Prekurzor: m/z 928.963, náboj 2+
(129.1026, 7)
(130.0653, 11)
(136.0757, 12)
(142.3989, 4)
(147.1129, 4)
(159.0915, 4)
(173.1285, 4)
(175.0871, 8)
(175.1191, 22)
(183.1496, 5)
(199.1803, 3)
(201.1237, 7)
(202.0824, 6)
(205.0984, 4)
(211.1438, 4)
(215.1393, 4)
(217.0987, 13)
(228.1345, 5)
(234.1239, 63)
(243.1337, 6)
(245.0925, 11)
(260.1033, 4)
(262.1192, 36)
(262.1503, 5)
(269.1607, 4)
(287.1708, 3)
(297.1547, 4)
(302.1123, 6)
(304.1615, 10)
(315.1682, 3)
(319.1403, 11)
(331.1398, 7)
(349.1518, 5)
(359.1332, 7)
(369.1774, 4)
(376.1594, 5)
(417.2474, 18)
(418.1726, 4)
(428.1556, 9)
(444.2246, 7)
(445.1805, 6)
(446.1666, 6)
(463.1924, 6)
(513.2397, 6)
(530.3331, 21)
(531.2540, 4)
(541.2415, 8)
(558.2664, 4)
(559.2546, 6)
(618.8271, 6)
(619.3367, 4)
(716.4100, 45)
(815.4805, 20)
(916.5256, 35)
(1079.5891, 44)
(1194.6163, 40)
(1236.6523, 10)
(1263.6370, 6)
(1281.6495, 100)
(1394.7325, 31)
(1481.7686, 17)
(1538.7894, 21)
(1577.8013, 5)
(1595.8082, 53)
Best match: NFGGSLSDYTVWLLER (99%)
Mods: none
Calculated mass: 1855.9105 Da
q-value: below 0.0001
Peak identities: y1 (175.1191), y2 (304.1615), y3 (417.2474), y4 (530.3331), y5 (716.4100), y6 (815.4805), y7 (916.5256), y8 (1079.5891), y9 (1194.6163), y10 (1281.6495), y11 (1394.7325), y12 (1481.7686), y13 (1538.7894), y14 (1595.8082), b2 (262.1192), b3 (319.1403), b4 (376.1594), b5 (463.1924), y10-H2O (1263.6370), y14-H2O (1577.8013), b2-NH3 (245.0925), b3-NH3 (302.1123), b4-NH3 (359.1332), b5-H2O (445.1805), b5-NH3 (446.1666), b6-H2O (558.2664), b6-NH3 (559.2546), a2 (234.1239), internal SL-CO (173.1285), internal SL (201.1237), internal GGS (202.0824), internal FG (205.0984), internal LE-CO (215.1393), internal LE (243.1337), internal GGSL (315.1682), internal FGGS (349.1518), imm Y (136.0757), imm W (159.0915)

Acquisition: Sampled organism(s): Maribacter sp. MAR_2009_72. Experimental condition: strain: MAR_2009_72 (DSM 29384); material: cells; medium: HaHa_100V with 0.3 g/L casamino acids; treatment: galactose; dose: 2 g/L; time: harvest at OD600 0.25. The peptides result from digestion with trypsin. For these measurements the instrument was Q Exactive HF and fragmentation was done by HCD.